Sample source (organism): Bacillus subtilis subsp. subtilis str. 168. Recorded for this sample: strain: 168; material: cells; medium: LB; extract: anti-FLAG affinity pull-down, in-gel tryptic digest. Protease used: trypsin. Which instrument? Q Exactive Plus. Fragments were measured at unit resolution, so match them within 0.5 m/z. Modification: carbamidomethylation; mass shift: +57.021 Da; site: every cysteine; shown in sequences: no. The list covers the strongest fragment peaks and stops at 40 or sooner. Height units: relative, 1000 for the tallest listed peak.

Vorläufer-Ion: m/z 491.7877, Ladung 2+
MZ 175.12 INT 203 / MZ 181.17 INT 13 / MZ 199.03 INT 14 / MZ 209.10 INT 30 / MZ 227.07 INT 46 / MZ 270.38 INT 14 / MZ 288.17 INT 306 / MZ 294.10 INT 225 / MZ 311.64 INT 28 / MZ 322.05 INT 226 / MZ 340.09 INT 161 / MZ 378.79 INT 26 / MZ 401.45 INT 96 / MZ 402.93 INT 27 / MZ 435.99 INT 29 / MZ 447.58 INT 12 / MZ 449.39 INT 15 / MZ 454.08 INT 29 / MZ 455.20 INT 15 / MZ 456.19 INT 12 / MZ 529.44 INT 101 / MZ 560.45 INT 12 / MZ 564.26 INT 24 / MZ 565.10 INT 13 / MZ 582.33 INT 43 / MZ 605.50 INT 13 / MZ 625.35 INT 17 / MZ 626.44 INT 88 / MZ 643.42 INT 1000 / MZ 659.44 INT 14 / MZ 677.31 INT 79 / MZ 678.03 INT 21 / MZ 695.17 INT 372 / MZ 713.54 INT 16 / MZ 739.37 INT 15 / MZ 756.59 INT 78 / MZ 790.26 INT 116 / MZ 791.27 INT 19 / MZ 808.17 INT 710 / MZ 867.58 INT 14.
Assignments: 175.12: y(1) | 288.17: y(2) | 401.45: y(3) | 529.44: y(4) | 643.42: y(5) | 756.59: y(6) | 378.79: y(6) 2+ | 227.07: b(2) | 340.09: b(3) | 454.08: b(4) | 582.33: b(5) | 695.17: b(6) | 808.17: b(7) | 626.44: y(5)-NH3 | 209.10: b(2)-H2O | 564.26: b(5)-H2O | 677.31: b(6)-H2O | 790.26: b(7)-H2O | 322.05: b(3)-H2O or y(5) 2+
Candidates, best first:
  [Formyl]-PTINQLIR: 85%
Formula: C43H75N13O13
Precursor error: +0.1 ppm
Protein: Small ribosomal subunit protein uS12 (rpsL, P21472)
Residues: 2-9